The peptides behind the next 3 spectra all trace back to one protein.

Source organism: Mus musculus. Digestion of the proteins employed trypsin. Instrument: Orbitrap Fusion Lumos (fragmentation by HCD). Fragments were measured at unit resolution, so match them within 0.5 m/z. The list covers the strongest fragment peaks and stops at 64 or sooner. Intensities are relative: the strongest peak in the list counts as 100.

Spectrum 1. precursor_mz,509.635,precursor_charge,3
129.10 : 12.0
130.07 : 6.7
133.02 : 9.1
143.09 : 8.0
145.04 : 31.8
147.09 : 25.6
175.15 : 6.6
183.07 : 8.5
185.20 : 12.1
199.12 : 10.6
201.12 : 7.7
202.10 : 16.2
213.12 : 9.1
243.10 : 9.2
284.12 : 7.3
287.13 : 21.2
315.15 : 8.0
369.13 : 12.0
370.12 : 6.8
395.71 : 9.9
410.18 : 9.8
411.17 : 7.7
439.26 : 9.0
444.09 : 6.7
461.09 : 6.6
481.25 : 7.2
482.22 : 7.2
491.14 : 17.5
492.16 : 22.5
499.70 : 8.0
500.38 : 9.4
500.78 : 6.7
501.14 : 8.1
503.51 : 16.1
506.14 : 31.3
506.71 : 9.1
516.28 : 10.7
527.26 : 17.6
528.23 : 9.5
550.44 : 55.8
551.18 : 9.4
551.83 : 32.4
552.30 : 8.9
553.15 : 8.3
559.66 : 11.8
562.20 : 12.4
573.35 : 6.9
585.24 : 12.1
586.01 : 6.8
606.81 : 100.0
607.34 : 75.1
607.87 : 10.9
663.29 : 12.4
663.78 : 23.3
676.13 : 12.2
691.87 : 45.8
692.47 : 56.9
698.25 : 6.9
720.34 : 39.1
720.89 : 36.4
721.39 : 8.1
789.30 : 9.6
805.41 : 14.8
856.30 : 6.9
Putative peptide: SGGLLTSIRDPVALK, probability 99%
Fragment matches: y1 = 147.09, y5 = 527.26, y9^2+ = 499.70, y10^2+ = 550.44, y11^2+ = 606.81, y12^2+ = 663.78, y13^2+ = 691.87, y14^2+ = 720.34, b2 = 145.04, b3 = 202.10, b4 = 315.15, y1-18 = 129.10, y2-17 = 243.10, b5-18 = 410.18

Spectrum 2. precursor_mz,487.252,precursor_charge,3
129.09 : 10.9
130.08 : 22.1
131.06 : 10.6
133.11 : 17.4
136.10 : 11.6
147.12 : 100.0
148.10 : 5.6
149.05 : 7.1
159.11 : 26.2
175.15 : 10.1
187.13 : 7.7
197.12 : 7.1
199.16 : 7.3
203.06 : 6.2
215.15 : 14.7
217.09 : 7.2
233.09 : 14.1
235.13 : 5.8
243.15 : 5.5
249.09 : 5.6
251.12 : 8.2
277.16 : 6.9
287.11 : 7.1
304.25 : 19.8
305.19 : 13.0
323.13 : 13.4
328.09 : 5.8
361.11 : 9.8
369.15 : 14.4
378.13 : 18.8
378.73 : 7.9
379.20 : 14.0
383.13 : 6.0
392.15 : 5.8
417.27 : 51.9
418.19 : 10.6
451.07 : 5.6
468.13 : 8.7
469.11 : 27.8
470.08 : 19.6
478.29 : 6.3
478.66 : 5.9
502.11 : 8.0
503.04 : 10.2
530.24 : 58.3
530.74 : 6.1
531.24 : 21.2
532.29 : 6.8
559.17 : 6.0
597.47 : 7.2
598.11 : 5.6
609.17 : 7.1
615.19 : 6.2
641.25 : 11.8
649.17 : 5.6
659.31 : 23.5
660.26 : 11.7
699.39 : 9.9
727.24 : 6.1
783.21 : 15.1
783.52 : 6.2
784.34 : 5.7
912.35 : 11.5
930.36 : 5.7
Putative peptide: ELKDEWELLER, probability 99%
Fragment matches: y1 = 175.15, y2 = 304.25, y3 = 417.27, y4 = 530.24, y5 = 659.31, b2 = 243.15, b5 = 615.19, b7 = 930.36, y2-17 = 287.11, b4-18 = 468.13, b7-18 = 912.35, a2 = 215.15, immonium W = 159.11, y3 13C = 418.19, y5 13C = 660.26

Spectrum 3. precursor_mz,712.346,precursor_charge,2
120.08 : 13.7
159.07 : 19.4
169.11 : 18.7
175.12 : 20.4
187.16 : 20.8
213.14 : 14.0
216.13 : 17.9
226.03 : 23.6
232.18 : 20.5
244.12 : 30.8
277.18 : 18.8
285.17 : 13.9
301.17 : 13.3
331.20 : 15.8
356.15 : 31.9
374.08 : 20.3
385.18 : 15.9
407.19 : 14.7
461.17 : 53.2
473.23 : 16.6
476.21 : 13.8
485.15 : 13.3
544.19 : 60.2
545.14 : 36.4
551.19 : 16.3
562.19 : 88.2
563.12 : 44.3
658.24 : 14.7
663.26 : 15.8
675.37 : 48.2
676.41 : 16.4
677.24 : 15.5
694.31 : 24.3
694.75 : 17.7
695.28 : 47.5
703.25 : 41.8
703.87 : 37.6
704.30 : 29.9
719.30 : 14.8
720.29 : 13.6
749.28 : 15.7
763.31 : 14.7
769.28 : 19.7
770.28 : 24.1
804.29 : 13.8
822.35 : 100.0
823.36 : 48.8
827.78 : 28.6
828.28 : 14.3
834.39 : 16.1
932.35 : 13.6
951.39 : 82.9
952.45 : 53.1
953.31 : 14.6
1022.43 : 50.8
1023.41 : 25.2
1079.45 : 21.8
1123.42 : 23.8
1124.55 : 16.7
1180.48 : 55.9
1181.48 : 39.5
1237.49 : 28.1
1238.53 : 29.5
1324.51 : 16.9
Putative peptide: VSGGTAEFITGNDR, probability 99%
Fragment matches: y1 = 175.12, y4 = 461.17, y5 = 562.19, y6 = 675.37, y7 = 822.35, y8 = 951.39, y8^2+ = 476.21, y9 = 1022.43, y10 = 1123.42, y11 = 1180.48, y12 = 1237.49, y13 = 1324.51, b2 = 187.16, b3 = 244.12, b4 = 301.17, b6 = 473.23, b8 = 749.28, y5-18 = 544.19, y6-17 = 658.24, b2-18 = 169.11, b3-18 = 226.03, a2 = 159.07, a3 = 216.13, a5 = 374.08, a9 = 834.39, p-18^2+ = 703.25, immonium F = 120.08, y6 13C = 676.41, y7 13C = 823.36, y8 13C = 952.45, y9 13C = 1023.41, y10 13C = 1124.55, y11 13C = 1181.48

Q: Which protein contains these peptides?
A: von Willebrand factor A domain-containing protein 5A (AW551984, Q8BGF0).

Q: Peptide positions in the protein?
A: SGGLLTSIRDPVALK (4-18), VSGGTAEFITGNDR (436-449), ELKDEWELLER (758-768).

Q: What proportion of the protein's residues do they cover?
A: Together they cover 40 out of 804 residues (5%).